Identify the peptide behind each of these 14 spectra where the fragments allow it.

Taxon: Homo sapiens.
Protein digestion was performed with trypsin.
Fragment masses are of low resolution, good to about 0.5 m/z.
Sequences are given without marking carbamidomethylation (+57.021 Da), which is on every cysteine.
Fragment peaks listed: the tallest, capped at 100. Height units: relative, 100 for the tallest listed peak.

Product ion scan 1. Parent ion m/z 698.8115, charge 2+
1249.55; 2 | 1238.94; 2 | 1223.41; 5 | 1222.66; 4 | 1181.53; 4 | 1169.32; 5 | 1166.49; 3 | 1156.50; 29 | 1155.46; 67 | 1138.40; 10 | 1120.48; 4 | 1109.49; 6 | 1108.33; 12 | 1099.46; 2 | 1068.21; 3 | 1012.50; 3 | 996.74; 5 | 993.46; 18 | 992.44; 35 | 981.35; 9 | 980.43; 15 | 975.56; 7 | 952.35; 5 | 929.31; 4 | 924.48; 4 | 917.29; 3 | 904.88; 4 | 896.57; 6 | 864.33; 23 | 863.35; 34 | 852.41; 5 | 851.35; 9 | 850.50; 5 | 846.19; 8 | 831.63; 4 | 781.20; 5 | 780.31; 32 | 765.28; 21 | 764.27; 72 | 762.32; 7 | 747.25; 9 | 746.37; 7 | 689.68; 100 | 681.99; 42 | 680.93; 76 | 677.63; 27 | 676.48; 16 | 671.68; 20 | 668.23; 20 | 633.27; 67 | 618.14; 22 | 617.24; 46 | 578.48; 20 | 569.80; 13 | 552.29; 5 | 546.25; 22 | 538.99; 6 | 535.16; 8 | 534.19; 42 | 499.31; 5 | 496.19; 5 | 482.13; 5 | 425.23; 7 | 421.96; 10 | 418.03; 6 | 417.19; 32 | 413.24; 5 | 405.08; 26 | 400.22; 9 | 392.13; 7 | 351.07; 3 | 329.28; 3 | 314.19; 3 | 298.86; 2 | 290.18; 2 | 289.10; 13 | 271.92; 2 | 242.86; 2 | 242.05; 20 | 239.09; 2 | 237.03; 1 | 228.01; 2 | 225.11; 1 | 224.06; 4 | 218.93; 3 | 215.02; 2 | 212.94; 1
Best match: [+26.0157]-SQYEVM[+15.9949]AEQNR
How sure: 90%
Fragment assignments:
precursor-H2O++	689.68
y6+	764.27
b5+	633.27
y9+	1155.46
y5+	617.24
b4+	534.19
y8+	992.44
y7+	863.35
b6+	780.31
y3+	417.19
y9+ isotope	1156.50
b3+	405.08
y7+ isotope	864.33
y4+	546.25
y5+ isotope	618.14
y6+ isotope	765.28
b2+	242.05
y9++	578.48
y8+ isotope	993.46
b8+	980.43
y2+	289.10
b9+	1108.33
y9-NH3+	1138.40
b8+ isotope	981.35
b7+	851.35
y6-NH3+	747.25
y3-NH3+	400.22
b4+ isotope	535.16
b6-H2O+	762.32
y6-H2O+	746.37
y3+ isotope	418.03
b9+ isotope	1109.49
b6+ isotope	781.20
b7+ isotope	852.41
a8+	952.35
b2-H2O+	224.06

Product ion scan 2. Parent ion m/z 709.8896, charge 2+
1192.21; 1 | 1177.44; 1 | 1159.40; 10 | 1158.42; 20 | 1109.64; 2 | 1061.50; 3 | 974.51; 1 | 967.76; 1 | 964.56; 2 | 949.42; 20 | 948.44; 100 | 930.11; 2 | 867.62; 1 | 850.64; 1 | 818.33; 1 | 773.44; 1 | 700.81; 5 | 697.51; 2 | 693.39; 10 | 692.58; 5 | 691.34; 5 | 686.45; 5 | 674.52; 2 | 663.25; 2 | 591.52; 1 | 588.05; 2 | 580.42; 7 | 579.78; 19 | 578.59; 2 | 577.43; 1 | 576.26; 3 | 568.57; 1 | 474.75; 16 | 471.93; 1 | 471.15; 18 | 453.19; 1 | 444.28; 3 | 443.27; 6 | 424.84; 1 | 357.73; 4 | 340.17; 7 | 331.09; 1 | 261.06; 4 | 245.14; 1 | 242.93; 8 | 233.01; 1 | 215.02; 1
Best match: [+26.0157]-FSPIPFPPLSYK
How sure: 35%
Fragment assignments:
y8+	948.44
y10+	1158.42
y8+ isotope	949.42
y10++	579.78
b4+	471.15
y8++	474.75
y10+ isotope	1159.40
b2-H2O+	242.93
b3-H2O+	340.17
a4+	443.27
precursor-H2O++	700.81
b2+	261.06
y9+	1061.50

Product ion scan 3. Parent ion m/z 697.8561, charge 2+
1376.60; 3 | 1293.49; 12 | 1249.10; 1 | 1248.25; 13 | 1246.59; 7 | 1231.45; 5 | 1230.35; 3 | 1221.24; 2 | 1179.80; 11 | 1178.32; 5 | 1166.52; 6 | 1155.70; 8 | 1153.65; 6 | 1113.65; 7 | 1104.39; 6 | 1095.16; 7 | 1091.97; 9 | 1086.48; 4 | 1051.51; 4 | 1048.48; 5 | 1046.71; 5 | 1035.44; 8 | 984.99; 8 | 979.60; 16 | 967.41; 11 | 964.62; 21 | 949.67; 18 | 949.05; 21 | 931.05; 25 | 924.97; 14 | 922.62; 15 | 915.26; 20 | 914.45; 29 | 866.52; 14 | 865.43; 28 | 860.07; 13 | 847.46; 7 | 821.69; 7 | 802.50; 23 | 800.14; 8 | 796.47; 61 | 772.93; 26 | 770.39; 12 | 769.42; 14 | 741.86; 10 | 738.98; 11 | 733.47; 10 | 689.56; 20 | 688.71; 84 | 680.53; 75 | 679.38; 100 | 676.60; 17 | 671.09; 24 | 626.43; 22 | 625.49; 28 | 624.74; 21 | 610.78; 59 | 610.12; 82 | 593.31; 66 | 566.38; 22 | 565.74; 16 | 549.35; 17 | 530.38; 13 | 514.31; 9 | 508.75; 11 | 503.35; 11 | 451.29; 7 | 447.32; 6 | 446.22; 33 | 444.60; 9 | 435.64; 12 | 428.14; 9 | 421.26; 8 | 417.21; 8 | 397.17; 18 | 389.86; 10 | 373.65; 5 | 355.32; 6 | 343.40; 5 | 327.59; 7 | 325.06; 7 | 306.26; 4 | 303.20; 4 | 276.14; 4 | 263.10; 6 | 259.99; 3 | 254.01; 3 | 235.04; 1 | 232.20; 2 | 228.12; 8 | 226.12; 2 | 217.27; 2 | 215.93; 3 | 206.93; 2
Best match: TDTLE[+14.0157]DLFPTTK
How sure: 85%
Fragment assignments:
precursor-H2O++	688.71
y5+	593.31
y4+	446.22
b7+	802.50
y8+	964.62
b8+	949.67
y7+	821.69
y4+ isotope	447.32
b9+	1046.71
b2+	217.27

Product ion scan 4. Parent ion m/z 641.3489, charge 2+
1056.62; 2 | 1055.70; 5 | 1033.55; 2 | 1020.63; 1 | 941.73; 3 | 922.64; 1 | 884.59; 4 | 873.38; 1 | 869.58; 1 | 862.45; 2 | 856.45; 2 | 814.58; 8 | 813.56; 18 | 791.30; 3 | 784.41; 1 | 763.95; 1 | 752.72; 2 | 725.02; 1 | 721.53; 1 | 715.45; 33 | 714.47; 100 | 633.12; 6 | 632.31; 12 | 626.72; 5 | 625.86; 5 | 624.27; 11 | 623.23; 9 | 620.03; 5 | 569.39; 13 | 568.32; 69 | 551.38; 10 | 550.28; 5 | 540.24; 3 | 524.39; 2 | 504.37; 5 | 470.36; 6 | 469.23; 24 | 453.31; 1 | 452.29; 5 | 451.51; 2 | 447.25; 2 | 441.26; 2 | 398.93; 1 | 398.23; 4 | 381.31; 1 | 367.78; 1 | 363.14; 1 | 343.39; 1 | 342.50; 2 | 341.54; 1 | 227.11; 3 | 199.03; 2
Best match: [+26.0157]-SLNGAVPLGSNAR
How sure: 80%
Fragment assignments:
y7+	714.47
b6+	568.32
y7+ isotope	715.45
b5+	469.23
y8+	813.56
b6+ isotope	569.39
precursor-H2O++	632.31
b6-NH3+	551.38
y8+ isotope	814.58
b5+ isotope	470.36
y11+	1055.70
b5-NH3+	452.29
y5+	504.37
b6-H2O+	550.28
b4+	398.23
y9+	884.59
y10+	941.73
b2+	227.11
a2+	199.03
y11+ isotope	1056.62
b5-NH3+ isotope	453.31

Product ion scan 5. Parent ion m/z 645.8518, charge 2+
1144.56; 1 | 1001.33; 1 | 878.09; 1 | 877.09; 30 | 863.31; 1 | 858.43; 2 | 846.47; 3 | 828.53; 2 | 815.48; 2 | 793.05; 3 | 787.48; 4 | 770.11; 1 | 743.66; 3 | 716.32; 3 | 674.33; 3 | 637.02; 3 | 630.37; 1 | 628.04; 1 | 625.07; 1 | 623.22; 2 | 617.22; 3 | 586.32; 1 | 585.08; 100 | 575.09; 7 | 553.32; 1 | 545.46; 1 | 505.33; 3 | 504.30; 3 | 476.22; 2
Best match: AAM[+15.9949]E[+14.0157]ALVVEVTK
How sure: 40%
Fragment assignments:
y7+	787.48
y6+	674.33
precursor-H2O++	637.02
b7+	716.32
b6+	617.22
b5+	504.30
b8+	815.48
b11+	1144.56

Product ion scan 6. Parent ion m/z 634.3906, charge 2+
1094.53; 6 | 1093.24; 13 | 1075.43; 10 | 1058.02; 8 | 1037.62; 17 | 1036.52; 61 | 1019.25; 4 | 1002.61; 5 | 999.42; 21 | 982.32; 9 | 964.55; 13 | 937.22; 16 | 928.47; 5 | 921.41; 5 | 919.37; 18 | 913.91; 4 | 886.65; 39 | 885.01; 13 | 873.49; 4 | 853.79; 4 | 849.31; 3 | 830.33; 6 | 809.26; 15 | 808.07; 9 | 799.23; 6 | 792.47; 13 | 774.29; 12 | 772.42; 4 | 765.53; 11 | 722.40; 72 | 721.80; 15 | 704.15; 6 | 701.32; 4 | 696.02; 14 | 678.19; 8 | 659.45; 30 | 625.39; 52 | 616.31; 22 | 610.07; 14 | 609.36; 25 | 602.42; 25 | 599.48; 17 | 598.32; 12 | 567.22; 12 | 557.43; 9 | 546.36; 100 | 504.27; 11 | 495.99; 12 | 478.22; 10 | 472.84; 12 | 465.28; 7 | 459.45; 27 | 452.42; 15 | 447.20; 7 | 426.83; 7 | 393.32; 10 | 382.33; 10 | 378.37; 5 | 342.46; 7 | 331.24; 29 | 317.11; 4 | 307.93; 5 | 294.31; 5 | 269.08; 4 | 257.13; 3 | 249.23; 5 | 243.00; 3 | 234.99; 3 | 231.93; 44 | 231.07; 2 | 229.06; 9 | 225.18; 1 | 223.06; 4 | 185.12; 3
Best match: [+42.0106]-LLLNLISQVGR
How sure: 90%
Fragment assignments:
y5+	546.36
b6+	722.40
b9+	1036.52
precursor-H2O++	625.39
y2+	231.93
y8+	886.65
y6+	659.45
y3+	331.24
b5+	609.36
y9+	999.42
b8-H2O+	919.37
b9+ isotope	1037.62
b7+	809.26
b7-NH3+	792.47
b4+	495.99
b3+	382.33
b4-H2O+	478.22
b10-H2O+	1075.43
y10-H2O+	1094.53
b2+	269.08
y7+	772.42

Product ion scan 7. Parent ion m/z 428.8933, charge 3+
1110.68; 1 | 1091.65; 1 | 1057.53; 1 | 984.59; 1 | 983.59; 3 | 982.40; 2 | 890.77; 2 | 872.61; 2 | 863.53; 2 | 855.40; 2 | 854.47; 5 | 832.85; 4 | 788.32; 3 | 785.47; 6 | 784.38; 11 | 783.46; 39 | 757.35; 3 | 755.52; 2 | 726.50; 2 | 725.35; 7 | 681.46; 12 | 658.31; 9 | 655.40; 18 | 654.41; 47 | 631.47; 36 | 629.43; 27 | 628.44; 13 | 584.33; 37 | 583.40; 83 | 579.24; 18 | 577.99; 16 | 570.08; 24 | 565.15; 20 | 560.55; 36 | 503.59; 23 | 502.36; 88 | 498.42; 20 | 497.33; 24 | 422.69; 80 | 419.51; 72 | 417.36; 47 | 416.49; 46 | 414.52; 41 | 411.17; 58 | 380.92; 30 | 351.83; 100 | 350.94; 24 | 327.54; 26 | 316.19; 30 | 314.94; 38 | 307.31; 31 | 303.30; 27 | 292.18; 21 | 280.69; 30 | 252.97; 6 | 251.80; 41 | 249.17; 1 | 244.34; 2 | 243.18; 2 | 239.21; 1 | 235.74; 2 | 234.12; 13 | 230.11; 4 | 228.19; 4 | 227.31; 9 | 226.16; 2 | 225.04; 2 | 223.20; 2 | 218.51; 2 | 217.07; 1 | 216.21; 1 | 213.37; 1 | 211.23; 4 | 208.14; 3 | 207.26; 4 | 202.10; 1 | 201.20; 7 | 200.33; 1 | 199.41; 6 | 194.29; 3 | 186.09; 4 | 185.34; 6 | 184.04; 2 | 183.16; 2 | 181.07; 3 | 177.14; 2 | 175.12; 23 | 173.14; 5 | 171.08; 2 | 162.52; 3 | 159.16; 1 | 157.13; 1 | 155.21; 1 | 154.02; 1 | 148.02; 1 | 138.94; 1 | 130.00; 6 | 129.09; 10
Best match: no confident match

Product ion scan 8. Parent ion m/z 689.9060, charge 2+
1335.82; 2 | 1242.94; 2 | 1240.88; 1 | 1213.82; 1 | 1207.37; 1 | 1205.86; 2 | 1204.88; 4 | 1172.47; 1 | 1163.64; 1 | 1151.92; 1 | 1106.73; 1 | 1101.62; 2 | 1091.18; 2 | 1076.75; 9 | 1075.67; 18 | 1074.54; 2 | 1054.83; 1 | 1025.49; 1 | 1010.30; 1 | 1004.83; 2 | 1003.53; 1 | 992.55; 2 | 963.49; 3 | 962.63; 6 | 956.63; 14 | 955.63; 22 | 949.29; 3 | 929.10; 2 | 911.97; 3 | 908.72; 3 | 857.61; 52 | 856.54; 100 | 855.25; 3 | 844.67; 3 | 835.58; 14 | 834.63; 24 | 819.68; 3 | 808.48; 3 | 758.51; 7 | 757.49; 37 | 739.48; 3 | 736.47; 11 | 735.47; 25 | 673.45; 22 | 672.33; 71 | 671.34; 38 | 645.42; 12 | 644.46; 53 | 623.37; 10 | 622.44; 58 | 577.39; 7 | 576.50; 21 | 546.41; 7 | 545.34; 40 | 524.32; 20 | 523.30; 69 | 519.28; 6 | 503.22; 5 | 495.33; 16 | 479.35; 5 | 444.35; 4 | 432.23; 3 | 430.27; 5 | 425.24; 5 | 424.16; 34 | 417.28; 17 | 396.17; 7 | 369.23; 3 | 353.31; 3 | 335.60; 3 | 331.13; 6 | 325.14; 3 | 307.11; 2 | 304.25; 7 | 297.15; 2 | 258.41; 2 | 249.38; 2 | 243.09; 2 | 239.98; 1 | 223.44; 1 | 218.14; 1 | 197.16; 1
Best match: [+26.0157]-SGGPVVVLVQLER
How sure: 90%
Fragment assignments:
y7+	856.54
b6+	523.30
b7+	622.44
y5+	644.46
y7+ isotope	857.61
y4+	545.34
y6+	757.49
b5+	424.16
b8+	735.47
b9+	834.63
y8+	955.63
y10++	576.50
b6+ isotope	524.32
b11+	1075.67
y3+	417.28
a6+	495.33
y8+ isotope	956.63
b9+ isotope	835.58
y5+ isotope	645.42
b8+ isotope	736.47
b7+ isotope	623.37
b11+ isotope	1076.75
y6+ isotope	758.51
y2+	304.25
y4+ isotope	546.41
a5+	396.17
b10+	962.63
b5+ isotope	425.24
y6-H2O+	739.48
b4+	325.14
b10+ isotope	963.49
a4+	297.15

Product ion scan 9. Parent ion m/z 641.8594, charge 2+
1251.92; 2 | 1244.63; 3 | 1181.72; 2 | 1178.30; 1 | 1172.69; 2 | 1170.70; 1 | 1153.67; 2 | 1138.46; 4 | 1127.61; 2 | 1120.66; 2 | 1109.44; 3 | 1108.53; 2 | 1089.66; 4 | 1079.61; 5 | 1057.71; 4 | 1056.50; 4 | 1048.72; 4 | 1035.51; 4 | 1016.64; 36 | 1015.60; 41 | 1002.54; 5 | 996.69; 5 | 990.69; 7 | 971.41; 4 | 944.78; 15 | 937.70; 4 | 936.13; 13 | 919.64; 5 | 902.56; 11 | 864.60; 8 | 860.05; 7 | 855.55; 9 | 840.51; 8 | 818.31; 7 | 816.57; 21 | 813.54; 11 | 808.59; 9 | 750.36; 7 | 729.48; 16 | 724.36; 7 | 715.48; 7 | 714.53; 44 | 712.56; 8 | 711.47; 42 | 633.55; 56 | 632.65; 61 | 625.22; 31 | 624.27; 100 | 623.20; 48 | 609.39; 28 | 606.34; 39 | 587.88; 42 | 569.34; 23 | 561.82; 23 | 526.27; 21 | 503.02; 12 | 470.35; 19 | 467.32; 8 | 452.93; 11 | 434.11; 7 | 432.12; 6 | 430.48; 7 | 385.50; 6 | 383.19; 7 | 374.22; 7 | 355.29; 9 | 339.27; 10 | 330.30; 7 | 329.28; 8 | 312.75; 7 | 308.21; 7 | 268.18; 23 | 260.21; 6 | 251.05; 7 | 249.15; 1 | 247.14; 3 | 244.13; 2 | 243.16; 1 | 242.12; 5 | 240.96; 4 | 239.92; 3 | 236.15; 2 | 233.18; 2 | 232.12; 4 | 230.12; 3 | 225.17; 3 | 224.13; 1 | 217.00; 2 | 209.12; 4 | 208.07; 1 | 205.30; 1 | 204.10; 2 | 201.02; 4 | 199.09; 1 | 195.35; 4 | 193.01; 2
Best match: [+26.0157]-LQAQSLSTVGPR
How sure: 75%
Fragment assignments:
precursor-H2O++	632.65
y10+	1015.60
b2+	268.18
y8+	816.57
a5+	526.27
y7+	729.48
b3+	339.27
b8+	855.55
b4+	467.32
y3+	329.28

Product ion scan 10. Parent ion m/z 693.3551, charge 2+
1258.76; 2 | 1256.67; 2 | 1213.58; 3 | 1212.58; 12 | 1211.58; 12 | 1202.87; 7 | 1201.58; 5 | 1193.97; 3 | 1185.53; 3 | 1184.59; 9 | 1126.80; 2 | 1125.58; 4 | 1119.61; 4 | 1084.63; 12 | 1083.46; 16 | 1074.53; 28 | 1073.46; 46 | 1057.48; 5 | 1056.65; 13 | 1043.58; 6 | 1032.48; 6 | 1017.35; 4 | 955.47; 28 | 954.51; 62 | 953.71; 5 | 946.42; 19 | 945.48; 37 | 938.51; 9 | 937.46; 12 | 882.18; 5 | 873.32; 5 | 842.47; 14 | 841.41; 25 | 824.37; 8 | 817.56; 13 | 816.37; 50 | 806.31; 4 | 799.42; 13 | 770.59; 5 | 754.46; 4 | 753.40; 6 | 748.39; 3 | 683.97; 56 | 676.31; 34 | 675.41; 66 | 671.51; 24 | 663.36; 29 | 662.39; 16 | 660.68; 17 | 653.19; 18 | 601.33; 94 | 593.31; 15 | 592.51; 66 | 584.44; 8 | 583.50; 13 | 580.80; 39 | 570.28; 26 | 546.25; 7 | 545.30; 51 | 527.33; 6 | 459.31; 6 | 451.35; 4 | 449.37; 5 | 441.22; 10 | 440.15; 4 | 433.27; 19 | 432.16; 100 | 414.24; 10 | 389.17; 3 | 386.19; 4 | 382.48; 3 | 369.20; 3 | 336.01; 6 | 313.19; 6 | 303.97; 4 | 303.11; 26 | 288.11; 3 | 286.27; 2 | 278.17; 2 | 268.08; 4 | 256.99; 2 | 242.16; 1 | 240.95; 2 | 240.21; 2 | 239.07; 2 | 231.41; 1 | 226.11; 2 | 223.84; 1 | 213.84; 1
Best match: ALQQEQE[+14.0157]IEQR
How sure: 90%
Fragment assignments:
y3+	432.16
y9++	601.33
b8+	954.51
precursor-H2O++	683.97
y4+	545.30
y6+	816.37
y8+	1073.46
y7+	945.48
b8+ isotope	955.47
y8+ isotope	1074.53
b5+	570.28
y2+	303.11
b7+	841.41
y7+ isotope	946.42
y3+ isotope	433.27
b9+	1083.46
b7+ isotope	842.47
y6+ isotope	817.56
y6-NH3+	799.42
b10+	1211.58
b8-NH3+	937.46
b9+ isotope	1084.63
b10+ isotope	1212.58
b4+	441.22
y3-H2O+	414.24
b8-NH3+ isotope	938.51
y9-NH3+	1184.59
b7-NH3+	824.37
y4+ isotope	546.25
y4-H2O+	527.33
b3+	313.19
y9+	1201.58
y9-NH3+ isotope	1185.53

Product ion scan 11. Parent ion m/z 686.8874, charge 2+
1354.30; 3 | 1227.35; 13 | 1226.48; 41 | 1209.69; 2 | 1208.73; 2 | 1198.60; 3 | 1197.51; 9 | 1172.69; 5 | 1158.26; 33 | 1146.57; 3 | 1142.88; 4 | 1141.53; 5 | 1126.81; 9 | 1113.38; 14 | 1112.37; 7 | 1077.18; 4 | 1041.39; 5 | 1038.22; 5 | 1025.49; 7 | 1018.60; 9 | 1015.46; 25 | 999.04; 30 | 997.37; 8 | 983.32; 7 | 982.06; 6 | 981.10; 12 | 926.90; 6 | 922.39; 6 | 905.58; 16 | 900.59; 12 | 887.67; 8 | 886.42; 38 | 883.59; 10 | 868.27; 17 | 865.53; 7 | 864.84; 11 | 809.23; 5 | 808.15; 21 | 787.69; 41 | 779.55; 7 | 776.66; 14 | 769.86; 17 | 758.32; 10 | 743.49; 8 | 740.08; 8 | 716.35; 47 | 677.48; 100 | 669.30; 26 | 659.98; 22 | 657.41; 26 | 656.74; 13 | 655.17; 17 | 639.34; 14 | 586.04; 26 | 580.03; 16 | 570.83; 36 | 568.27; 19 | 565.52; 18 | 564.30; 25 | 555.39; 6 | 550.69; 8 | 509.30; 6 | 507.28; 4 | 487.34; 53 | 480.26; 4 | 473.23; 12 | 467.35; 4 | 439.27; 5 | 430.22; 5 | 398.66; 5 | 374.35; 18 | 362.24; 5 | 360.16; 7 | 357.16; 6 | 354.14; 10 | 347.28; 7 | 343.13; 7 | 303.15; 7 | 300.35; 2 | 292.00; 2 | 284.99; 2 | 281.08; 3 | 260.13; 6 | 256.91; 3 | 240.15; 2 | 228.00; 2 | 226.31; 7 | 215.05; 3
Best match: TIE[+14.0157]DLATQLNLK
How sure: 90%
Fragment assignments:
precursor-H2O++	677.48
y4+	487.34
y6+	716.35
y7+	787.69
b11+	1226.48
b8+	886.42
y10-H2O++	570.83
y10+	1158.26
b6+	657.41
b5+	586.04
y9+	1015.46
b5-H2O+	568.27
y3+	374.35
b8-H2O+	868.27
y10++	580.03
b10+	1113.38
b6-H2O+	639.34
b11+ isotope	1227.35
y8+	900.59
b4+	473.23
b7+	758.32
y3-NH3+	357.16
y2+	260.13
y10-NH3+	1141.53
b2+	215.05

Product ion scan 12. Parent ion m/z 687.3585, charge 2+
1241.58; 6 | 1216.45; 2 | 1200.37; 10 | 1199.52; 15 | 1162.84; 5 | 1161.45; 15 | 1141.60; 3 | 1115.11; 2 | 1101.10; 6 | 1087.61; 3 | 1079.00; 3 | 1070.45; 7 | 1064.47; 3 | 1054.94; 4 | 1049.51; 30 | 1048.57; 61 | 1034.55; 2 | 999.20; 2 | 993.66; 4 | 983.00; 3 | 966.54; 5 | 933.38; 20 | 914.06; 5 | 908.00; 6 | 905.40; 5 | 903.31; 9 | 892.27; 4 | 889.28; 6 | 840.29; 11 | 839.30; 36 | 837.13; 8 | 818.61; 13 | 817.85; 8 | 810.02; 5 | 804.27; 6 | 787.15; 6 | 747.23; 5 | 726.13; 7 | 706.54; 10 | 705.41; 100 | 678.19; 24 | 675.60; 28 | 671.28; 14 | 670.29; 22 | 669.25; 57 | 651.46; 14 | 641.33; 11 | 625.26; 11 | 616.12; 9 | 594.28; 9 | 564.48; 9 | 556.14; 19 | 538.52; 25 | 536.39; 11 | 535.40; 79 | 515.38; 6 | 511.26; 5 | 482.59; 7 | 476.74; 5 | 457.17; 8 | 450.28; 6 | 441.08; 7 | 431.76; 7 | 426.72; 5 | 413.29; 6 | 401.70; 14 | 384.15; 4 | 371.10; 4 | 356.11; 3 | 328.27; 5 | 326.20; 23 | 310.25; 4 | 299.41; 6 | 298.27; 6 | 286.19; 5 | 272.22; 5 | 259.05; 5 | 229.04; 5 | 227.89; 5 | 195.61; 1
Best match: [+26.0157]-WLDDIGLPQYK
How sure: 90%
Fragment assignments:
y6+	705.41
y4+	535.40
y9+	1048.57
b5+	669.25
b7+	839.30
y9+ isotope	1049.51
precursor-H2O++	678.19
b2+	326.20
b5+ isotope	670.29
y8+	933.38
b4+	556.14
a10+	1199.52
y10+	1161.45
b5-H2O+	651.46
y7+	818.61
y4+ isotope	536.39
a5+	641.33
b7+ isotope	840.29
y6+ isotope	706.54
b3+	441.08
a3+	413.29
a2+	298.27
y2+	310.25
b9+	1064.47

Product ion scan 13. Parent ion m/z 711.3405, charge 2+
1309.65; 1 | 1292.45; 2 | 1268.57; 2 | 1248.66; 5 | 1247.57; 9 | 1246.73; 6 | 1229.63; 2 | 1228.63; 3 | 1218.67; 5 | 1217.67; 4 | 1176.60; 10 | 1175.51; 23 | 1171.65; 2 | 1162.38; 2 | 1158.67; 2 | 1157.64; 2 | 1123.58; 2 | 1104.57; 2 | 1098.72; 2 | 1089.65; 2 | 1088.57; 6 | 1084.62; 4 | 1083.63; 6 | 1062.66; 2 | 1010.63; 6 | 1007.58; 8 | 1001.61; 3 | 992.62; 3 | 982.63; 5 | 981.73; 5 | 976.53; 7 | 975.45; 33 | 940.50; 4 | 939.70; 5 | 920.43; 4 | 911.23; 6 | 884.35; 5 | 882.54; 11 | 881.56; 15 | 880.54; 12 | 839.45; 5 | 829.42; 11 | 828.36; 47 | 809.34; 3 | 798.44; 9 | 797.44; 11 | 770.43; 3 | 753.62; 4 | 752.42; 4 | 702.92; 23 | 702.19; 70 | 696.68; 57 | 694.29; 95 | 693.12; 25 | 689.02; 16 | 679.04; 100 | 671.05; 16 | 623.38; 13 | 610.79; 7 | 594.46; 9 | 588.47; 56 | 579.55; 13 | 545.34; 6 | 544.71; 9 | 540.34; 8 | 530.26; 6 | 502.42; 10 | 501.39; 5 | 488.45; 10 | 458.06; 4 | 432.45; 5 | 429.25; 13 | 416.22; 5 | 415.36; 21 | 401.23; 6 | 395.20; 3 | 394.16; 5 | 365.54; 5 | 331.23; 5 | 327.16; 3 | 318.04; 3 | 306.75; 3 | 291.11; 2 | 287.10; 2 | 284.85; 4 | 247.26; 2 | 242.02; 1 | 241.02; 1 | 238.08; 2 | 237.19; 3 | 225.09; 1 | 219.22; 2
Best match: VFSLM[+15.9949]DPNSPE[+14.0157]R
How sure: 90%
Fragment assignments:
precursor-H2O++	702.19
y10++	588.47
y7+	828.36
y8+	975.45
y10+	1175.51
y3+	415.36
b4-H2O+	429.25
y7+ isotope	829.42
y4+	502.42
y8++	488.45
y10+ isotope	1176.60
b11+	1247.57
y9++	544.71
b5+	594.46
b9+	1007.58
y8+ isotope	976.53
y9+	1088.57
b11+ isotope	1248.66
y3+ isotope	416.22
b8+	920.43
y9+ isotope	1089.65
a2+	219.22
b2+	247.26
b10+	1104.57

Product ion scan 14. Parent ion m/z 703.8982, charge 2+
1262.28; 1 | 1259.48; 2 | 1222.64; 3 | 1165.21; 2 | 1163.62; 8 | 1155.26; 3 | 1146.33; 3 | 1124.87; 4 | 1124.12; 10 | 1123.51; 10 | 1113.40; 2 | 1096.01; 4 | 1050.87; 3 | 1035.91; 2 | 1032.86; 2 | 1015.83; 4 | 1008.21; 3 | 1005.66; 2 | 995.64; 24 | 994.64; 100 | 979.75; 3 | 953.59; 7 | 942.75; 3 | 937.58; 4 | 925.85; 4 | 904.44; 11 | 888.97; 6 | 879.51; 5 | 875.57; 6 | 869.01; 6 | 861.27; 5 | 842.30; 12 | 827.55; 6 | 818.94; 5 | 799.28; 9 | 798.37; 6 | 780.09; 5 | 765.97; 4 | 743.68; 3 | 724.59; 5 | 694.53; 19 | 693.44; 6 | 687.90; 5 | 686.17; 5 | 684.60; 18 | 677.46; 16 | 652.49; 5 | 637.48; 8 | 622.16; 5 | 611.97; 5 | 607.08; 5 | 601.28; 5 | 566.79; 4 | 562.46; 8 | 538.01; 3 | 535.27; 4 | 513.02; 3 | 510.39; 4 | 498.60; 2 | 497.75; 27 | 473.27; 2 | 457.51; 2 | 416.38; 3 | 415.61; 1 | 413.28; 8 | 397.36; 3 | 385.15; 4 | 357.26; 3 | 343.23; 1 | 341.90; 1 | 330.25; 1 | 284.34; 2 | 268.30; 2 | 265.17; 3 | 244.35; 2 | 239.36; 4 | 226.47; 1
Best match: IAVEPVNPSE[+14.0157]LPK
How sure: 85%
Fragment assignments:
y9+	994.64
y9++	497.75
y9+ isotope	995.64
y6+	684.60
y10+	1123.51
b4+	413.28
b11+	1163.62
y7+	798.37
b5+	510.39
y11+	1222.64
y3+	357.26
y2+	244.35